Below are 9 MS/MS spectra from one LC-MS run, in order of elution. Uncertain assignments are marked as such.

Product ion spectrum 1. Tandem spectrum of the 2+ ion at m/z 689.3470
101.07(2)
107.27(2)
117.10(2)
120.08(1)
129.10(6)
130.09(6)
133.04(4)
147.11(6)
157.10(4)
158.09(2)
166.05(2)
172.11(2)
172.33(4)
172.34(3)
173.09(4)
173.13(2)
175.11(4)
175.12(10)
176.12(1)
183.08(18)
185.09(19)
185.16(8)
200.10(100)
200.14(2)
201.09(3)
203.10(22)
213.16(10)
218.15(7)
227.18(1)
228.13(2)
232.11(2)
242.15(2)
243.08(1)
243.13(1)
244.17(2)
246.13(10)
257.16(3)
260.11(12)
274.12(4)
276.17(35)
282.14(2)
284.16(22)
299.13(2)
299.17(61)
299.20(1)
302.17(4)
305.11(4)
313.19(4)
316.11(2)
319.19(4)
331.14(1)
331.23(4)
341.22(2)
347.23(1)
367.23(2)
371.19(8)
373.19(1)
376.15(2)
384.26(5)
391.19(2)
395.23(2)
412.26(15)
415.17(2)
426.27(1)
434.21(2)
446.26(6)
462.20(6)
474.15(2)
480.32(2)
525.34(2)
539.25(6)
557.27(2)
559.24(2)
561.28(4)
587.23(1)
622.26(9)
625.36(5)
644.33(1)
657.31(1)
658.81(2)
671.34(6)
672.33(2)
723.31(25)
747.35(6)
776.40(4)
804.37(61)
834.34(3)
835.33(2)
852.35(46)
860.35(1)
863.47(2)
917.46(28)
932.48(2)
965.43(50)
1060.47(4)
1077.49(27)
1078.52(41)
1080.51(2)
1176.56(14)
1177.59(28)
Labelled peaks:
  200.10 b2
  299.17 b3
  965.43 y8
  852.35 y7
  1078.52 y9
  276.17 y2
  1177.59 y10
  723.31 y6
  183.08 b2-NH3
  412.26 b4
  175.12 y1
  213.16 internal-VL
  622.26 y5
  185.16 internal-VL-CO
  384.26 a4
  133.04 imm C(cam)
  834.34 y7-H2O
  835.33 y7-NH3
  101.07 imm Q
  341.22 internal-QVL
  228.13 internal-QV
  172.11 a2
  282.14 b3-NH3
  391.19 y3
  395.23 b4-NH3
  158.09 y1-NH3
  525.34 b5
  227.18 internal-LL
  243.13 internal-LE
Best candidate: AQVLLETC[+57.0215]ADTR via the M+1 peak (near certain, 99%)

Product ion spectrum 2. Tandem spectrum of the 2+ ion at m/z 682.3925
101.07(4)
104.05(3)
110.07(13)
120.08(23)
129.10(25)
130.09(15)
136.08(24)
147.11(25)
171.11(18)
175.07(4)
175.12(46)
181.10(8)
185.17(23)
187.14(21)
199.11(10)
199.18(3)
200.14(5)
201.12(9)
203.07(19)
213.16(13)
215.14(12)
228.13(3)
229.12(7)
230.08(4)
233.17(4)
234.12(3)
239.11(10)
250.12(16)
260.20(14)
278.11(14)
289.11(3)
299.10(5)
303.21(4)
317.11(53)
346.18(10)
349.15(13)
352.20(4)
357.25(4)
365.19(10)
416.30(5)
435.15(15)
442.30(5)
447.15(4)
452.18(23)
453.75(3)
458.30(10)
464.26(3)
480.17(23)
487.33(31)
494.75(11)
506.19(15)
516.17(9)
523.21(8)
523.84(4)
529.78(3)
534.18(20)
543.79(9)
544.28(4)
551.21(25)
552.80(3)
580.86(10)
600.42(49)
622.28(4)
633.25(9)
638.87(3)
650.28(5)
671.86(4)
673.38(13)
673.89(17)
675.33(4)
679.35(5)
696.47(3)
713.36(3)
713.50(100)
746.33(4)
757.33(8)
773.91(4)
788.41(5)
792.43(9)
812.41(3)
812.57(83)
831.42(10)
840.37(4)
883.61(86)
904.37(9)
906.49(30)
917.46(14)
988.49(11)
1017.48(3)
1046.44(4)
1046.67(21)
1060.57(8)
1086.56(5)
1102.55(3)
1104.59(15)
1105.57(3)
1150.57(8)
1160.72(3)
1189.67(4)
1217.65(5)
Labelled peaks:
  713.50 y6
  883.61 y8
  812.57 y7
  317.11 b3
  600.42 y5
  175.12 y1
  487.33 y4
  551.21 b5
  136.08 imm Y
  480.17 b4
  452.18 a4
  185.17 internal-VI-CO
  1046.67 y9
  534.18 b5-NH3
  203.07 b2
  171.11 internal-AV
  250.12 internal-NY-CO
  278.11 internal-NY
  213.16 internal-VI
  349.15 internal-NYA
  673.38 precursor-NH3^2+
  580.86 y10^2+
  633.25 b6-NH3
  523.21 a5
  1060.57 b10
  416.30 y3
  299.10 b3-H2O
  442.30 y8^2+
  650.28 b6
  746.33 b7-NH3
  230.08 internal-DN
  523.84 y9^2+
  357.25 y6^2+
  175.07 a2
  622.28 a6
  303.21 y2
  1160.72 y10
  289.11 a3
  696.47 y6-NH3
Best candidate: SDNYAVIIALKR via the M+1 peak (near certain, 99%)

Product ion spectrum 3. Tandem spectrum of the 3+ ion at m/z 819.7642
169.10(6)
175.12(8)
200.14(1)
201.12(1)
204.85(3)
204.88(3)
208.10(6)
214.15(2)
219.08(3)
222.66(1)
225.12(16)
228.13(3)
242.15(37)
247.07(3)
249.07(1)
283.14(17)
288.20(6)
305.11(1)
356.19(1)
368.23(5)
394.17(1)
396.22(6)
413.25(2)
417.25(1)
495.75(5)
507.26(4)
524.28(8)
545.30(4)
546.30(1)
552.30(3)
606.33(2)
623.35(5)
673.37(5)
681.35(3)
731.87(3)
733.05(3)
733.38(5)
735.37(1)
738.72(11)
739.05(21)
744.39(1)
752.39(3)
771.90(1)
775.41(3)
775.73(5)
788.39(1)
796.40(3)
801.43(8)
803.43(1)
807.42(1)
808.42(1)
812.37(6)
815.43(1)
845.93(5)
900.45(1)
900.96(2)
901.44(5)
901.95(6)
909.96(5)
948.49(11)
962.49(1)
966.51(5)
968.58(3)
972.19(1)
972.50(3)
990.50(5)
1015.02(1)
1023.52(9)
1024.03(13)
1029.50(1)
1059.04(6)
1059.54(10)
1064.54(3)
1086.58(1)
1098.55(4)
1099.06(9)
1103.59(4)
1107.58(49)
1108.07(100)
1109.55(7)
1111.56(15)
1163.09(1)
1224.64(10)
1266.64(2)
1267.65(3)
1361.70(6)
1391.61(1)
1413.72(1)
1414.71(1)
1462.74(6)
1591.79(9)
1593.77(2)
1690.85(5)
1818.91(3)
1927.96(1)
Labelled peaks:
  1108.07 y18^2+ isotope
  1107.58 y18^2+
  242.15 b2
  739.05 y18^3+ isotope
  283.14 internal-PAN
  225.12 b2-NH3
  1111.56 y8
  1024.03 y16^2+ isotope
  738.72 y18^3+
  948.49 y7
  1059.54 y17^2+ isotope
  1224.64 y9
  1099.06 y18-NH3^2+
  1023.52 y16^2+
  1591.79 y12
  524.28 b5
  801.43 y6
  175.12 y1
  288.20 y2
  1462.74 y11
  1059.04 y17^2+
  1361.70 y10
  396.22 internal-PANL
  901.95 y14-NH3^2+ isotope
  169.10 internal-PA
  1690.85 y13
  909.96 y14^2+
  966.51 y15^2+
  845.93 y13^2+
  901.44 y14-NH3^2+
  623.35 internal-PANLQV
  673.37 y5
  507.26 b5-NH3
  545.30 y4
  1098.55 y18-H2O^2+
  731.87 y11^2+
  1818.91 y14
  796.40 y12^2+
  228.13 internal-NL
  681.35 y10^2+
  900.96 y14-H2O^2+
  214.15 a2
  200.14 internal-NL-CO
  356.19 internal-NLQ
  417.25 y3
  1015.02 y16-NH3^2+
  1163.09 y19-NH3^2+
Best candidate: IQPANLQVETHLYFQQQELR via the M+2 peak (near certain, 99%)

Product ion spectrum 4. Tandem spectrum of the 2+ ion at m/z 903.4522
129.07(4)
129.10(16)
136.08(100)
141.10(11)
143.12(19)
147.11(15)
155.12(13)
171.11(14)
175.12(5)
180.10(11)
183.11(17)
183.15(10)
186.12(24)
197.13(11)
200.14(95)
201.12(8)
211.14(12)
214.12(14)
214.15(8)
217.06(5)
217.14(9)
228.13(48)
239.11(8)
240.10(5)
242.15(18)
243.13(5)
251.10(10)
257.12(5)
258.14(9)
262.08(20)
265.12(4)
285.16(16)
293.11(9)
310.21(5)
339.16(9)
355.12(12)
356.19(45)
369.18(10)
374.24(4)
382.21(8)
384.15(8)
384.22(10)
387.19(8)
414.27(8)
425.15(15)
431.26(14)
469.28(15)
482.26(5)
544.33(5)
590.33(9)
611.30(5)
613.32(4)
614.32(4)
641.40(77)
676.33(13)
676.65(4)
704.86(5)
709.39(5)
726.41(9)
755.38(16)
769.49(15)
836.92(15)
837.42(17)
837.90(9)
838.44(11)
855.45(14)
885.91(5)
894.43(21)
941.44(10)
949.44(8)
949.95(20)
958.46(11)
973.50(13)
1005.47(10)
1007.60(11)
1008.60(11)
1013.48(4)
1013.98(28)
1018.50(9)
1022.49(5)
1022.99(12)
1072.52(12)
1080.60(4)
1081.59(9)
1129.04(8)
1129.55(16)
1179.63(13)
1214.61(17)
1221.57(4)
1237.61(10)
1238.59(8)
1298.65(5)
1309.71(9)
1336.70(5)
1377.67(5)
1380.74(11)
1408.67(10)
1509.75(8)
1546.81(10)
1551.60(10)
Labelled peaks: nothing assigned
Best candidate: no confident match

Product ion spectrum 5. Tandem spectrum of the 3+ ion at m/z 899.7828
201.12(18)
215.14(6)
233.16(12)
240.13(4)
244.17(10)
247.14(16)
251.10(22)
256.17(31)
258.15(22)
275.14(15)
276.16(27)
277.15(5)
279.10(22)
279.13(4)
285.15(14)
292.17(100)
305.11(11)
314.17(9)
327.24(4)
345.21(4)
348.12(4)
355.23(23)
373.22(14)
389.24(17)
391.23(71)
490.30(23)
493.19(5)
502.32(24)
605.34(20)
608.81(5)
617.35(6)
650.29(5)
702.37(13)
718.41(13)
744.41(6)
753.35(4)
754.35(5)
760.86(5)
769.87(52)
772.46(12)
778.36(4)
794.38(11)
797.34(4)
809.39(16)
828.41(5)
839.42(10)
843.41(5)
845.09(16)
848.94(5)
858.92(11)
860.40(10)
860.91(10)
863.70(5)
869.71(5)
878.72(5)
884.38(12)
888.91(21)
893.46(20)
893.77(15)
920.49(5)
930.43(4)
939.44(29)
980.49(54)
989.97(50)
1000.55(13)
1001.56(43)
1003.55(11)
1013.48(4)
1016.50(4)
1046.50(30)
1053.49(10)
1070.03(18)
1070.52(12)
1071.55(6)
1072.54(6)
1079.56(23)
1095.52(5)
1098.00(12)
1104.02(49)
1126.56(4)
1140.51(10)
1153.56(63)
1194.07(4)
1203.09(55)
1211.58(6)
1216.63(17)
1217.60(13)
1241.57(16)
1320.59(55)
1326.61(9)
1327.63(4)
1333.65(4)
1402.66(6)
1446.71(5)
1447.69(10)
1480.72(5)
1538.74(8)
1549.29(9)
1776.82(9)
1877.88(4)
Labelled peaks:
  292.17 b2
  391.23 b3
  1153.56 y21^2+
  1203.09 y22^2+
  980.49 y8
  989.97 y18^2+
  1104.02 y20^2+
  1046.50 y19^2+
  939.44 y17^2+
  276.16 y2
  502.32 y4
  1079.56 y9
  490.30 b4
  258.15 y2-H2O
  888.91 y16^2+
  893.46 y7
  605.34 b5
  389.24 y3
  1216.63 y10
  809.39 b15^2+
  893.77 precursor-NH3^3+
  275.14 b2-NH3
  373.22 b3-H2O
  718.41 b6
  1098.00 b20^2+
  858.92 b16^2+
  860.40 y15^2+
  314.17 internal-VVD
  1776.82 y16
  215.14 internal-LT
  617.35 y5
  1480.72 b14
  1095.52 y20-NH3^2+
  1446.71 y12
  608.81 y10^2+
  1333.65 b13-H2O
  1327.63 y11-H2O
  1877.88 y17
  1194.07 y22-H2O^2+
  930.43 y17-H2O^2+
  327.24 internal-KVV
Best candidate: YKVVDLTTGGSETEHVSFEDLLEK via the M+1 peak (near certain, 99%)

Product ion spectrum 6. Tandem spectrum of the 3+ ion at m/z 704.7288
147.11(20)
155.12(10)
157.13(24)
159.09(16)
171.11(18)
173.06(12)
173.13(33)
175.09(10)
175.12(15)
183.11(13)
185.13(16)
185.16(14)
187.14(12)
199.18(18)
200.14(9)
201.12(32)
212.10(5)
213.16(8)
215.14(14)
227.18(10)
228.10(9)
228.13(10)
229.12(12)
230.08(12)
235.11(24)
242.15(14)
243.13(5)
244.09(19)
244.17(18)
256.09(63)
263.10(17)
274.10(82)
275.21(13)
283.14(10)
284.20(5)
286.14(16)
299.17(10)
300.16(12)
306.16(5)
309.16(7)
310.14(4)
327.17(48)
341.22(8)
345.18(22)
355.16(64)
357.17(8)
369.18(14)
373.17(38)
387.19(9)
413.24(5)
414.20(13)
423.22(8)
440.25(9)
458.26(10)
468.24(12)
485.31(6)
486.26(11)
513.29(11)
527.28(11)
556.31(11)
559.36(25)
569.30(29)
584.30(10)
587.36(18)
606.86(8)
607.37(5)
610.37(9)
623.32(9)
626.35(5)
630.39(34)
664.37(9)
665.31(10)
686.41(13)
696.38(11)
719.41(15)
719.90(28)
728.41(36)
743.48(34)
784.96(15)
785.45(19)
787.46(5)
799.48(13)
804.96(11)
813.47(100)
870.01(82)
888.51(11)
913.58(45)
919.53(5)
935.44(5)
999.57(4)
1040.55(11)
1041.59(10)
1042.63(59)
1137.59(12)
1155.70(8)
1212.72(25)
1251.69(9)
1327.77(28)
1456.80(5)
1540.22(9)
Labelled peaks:
  813.47 y16^2+
  274.10 b3
  870.01 y17^2+
  355.16 b4-H2O
  256.09 b3-H2O
  1042.63 y10
  913.58 y9
  373.17 b4
  728.41 y14^2+
  630.39 y6
  743.48 y7
  173.13 internal-TV-CO
  201.12 internal-TV
  1327.77 y13
  719.90 y14-NH3^2+
  1212.72 y12
  559.36 y5
  157.13 internal-LA-CO
  345.18 a4
  147.11 y1
  244.09 internal-QD
  171.11 internal-LG
  199.18 internal-LL-CO
  185.13 internal-LA
  286.14 internal-DGI
  784.96 y15^2+
  719.41 y14-H2O^2+
  242.15 internal-IQ
  185.16 internal-VL-CO
  215.14 internal-IE-CO
  275.21 y2
  414.20 internal-GIQD
  183.11 internal-TV-H2O
  300.16 internal-GIE
  468.24 b5-H2O
  173.06 b2
  804.96 y16-NH3^2+
  486.26 b5
  228.13 internal-NI
  299.17 internal-GIQ
  227.18 internal-LL
  458.26 a5
  200.14 internal-NI-CO
  664.37 y13^2+
  357.17 internal-IQD
  213.16 internal-VL
  606.86 y12^2+
  1155.70 y11
  485.31 y4-NH3
  284.20 internal-LGI
  413.24 internal-IEGL
  919.53 y18^2+
  243.13 internal-IE
Best candidate: GDTVLGIQDGIEGLLAGNIKK via the M+1 peak (near certain, 99%)

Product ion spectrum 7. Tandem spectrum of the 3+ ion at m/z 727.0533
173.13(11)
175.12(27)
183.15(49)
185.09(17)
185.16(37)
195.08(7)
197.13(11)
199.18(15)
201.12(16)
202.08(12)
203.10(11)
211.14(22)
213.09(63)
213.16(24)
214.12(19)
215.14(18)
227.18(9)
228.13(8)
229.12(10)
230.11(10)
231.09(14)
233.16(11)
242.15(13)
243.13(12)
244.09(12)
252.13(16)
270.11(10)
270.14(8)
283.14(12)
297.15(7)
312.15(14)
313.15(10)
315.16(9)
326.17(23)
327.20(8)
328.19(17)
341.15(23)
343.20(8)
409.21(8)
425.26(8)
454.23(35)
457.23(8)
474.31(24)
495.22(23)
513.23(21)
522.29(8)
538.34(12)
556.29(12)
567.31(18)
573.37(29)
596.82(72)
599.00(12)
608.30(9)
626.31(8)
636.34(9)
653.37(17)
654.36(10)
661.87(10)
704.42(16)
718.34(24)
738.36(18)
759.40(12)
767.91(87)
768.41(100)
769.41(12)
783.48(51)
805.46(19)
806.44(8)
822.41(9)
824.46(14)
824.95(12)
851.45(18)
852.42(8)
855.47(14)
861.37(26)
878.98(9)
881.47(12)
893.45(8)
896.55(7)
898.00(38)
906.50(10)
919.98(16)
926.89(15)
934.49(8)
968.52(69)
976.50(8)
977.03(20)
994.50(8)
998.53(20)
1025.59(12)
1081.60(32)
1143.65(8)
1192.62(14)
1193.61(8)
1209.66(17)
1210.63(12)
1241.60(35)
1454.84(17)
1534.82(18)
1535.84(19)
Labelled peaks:
  768.41 y6
  767.91 y13^2+
  596.82 y10-NH3^2+
  968.52 y8
  213.09 b2-H2O
  454.23 internal-PDIQ
  1081.60 y9
  175.12 y1
  326.17 internal-IPD
  513.23 b5-H2O
  567.31 internal-PDIQI
  1534.82 y13
  1209.66 y10
  653.37 y5
  231.09 b2
  824.46 y14^2+
  312.15 b3-H2O
  1192.62 b11-H2O
  881.47 y7
  1210.63 b11
  538.34 y4
  759.40 y13-NH3^2+
  203.10 a2
  661.87 y11^2+
  315.16 internal-TVN
  636.34 y5-NH3
  1193.61 b11-NH3
  626.31 b6-H2O
  457.23 internal-LDDL
  425.26 y3
  297.15 internal-TVN-H2O
Best candidate: ETVNSIPDIQISLDDLLHR via the M+1 peak (near certain, 99%)

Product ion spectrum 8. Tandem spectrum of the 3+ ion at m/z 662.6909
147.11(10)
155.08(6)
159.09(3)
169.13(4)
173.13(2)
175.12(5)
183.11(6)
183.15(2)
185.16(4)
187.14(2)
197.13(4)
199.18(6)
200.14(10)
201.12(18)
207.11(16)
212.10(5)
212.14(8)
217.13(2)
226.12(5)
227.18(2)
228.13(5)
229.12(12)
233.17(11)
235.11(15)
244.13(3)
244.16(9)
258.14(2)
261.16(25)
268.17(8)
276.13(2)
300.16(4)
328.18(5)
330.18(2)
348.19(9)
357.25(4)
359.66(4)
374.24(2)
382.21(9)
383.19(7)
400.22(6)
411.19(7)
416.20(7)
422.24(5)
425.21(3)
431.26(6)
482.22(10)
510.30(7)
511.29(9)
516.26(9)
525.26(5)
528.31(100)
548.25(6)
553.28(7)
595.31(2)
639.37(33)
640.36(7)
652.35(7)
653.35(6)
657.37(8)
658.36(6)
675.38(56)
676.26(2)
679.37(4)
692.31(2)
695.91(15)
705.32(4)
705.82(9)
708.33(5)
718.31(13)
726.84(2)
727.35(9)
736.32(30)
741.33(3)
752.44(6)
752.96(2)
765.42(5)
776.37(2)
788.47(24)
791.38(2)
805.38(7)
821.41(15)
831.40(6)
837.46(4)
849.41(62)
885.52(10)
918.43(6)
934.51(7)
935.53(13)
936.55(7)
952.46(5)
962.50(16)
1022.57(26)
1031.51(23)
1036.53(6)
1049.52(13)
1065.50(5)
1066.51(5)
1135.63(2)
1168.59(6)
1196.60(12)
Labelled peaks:
  528.31 y5
  849.41 b7
  675.38 y6
  736.32 b6
  1022.57 y9
  261.16 y2
  788.47 y7
  1031.51 b9-H2O
  201.12 internal-IS
  207.11 internal-SF-CO
  962.50 b8
  821.41 a7
  235.11 internal-SF
  718.31 b6-H2O
  935.53 y8
  1049.52 b9
  1196.60 b10
  200.14 internal-LN-CO
  147.11 y1
  348.19 internal-ISF
  516.26 b9-H2O^2+
  382.21 internal-PGLN
  511.29 y5-NH3
  268.17 internal-PGL
  416.20 b3-NH3
  431.26 y4
  199.18 internal-LI-CO
  658.36 y6-NH3
  183.11 internal-IS-H2O
  831.40 b7-H2O
  548.25 b4
  155.08 internal-PG
  525.26 b9^2+
  228.13 internal-LN
  708.33 a6
  359.66 b6-H2O^2+
  244.13 y2-NH3
  425.21 b7^2+
  227.18 internal-LI
  374.24 y3
  173.13 internal-IS-CO
Best candidate: FREDSTLISFLFPGLNK via the M+2 peak (near certain, 99%)

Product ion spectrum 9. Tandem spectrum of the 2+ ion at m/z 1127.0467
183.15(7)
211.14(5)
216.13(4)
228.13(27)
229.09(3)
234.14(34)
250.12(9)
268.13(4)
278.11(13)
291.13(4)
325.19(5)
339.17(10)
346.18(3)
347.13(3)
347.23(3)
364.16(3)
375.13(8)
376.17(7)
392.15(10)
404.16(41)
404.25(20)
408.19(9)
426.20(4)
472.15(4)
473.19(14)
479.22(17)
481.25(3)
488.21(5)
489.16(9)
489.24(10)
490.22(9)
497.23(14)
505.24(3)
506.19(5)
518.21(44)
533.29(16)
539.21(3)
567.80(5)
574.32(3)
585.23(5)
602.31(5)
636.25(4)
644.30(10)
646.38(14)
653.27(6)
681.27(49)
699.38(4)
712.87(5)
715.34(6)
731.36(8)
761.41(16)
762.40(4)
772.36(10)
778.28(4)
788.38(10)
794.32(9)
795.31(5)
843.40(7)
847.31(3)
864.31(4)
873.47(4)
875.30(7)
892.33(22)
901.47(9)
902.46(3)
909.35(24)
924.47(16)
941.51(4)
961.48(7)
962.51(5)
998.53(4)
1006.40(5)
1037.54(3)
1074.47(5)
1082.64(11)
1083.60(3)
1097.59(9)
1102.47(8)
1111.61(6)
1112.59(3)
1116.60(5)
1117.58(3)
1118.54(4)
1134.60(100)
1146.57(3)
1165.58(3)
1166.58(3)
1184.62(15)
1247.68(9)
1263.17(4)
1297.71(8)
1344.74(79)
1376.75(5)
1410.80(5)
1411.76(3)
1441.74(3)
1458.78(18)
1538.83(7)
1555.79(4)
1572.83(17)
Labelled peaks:
  1134.60 y10
  1344.74 y12
  681.27 b5
  518.21 b4
  404.16 b3
  234.14 y2
  228.13 internal-LN
  909.35 b7
  892.33 b7-NH3
  404.25 y4
  1458.78 y13
  1572.83 y14
  533.29 y5
  924.47 y8
  761.41 y7
  646.38 y6
  278.11 internal-NY
  392.15 internal-NYN
  250.12 internal-NY-CO
  1247.68 y11
  1102.47 b9-NH3
  731.36 internal-PLYDIE
  183.15 internal-PL-CO
  376.17 a3
  653.27 a5
  325.19 internal-NPL
  1116.60 y10-H2O
  1006.40 b8
  567.80 y10^2+
  211.14 internal-PL
  602.31 internal-PLYDI
  795.31 b6
  1118.54 precursor-NH3^2+
  216.13 y2-H2O
  1555.79 y14-NH3
  778.28 b6-NH3
  347.23 y3
  505.24 internal-LNYN
  1441.74 y13-NH3
  229.09 internal-NN
  1117.58 y10-NH3
Best candidate: C[+39.9949]FLNYNNPLPLYDIEGISK (likely, 70%)

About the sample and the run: The sample derives from Psylliodes chrysocephalus. Sample conditions: material: whole body, adult females (pool of 4). Digest: trypsin. Spectra from Q Exactive, fragmentation method HCD.